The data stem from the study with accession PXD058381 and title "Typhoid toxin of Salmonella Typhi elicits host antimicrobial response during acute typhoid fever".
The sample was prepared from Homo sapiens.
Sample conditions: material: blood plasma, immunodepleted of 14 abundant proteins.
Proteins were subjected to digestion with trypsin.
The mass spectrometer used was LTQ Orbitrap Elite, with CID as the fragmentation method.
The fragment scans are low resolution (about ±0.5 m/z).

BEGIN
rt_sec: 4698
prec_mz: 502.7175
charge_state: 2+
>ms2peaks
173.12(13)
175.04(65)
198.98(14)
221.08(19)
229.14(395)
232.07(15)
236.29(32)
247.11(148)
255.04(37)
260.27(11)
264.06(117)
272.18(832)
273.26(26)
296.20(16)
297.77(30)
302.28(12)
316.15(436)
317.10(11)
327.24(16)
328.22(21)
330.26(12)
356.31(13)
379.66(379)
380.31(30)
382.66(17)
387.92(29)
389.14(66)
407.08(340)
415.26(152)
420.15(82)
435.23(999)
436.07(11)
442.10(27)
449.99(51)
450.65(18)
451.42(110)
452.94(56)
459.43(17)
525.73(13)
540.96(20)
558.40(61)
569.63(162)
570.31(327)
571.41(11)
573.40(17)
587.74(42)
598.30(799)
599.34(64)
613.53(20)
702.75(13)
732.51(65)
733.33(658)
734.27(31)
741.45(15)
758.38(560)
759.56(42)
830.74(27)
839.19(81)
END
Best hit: (fo)-FAC(cam)YYPR
Estimated probability: 0.90
Modifications: formylation on the N-terminus and carbamidomethylation on C3
Elemental formula: C47H61N11O12S
Monoisotopic mass: 1003.4222 Da
Matched intensity: 76%
Backbone bonds with an ion: 6 of 6
Residues the ladder does not order: none
Identified fragments: y1+ = 175.04; b2-H2O+ = 229.14; b2+ = 247.11; y2+ = 272.18; y5++ = 379.66; b3-H2O+ = 389.14; b3+ = 407.08; y6++ = 415.26; y3+ = 435.23; y3+ 13C = 436.07; b4+ = 570.31; b4+ 13C = 571.41; y4+ = 598.30; y4+ 13C = 599.34; b5+ = 733.33; b5+ 13C = 734.27; y5+ = 758.38; y5+ 13C = 759.56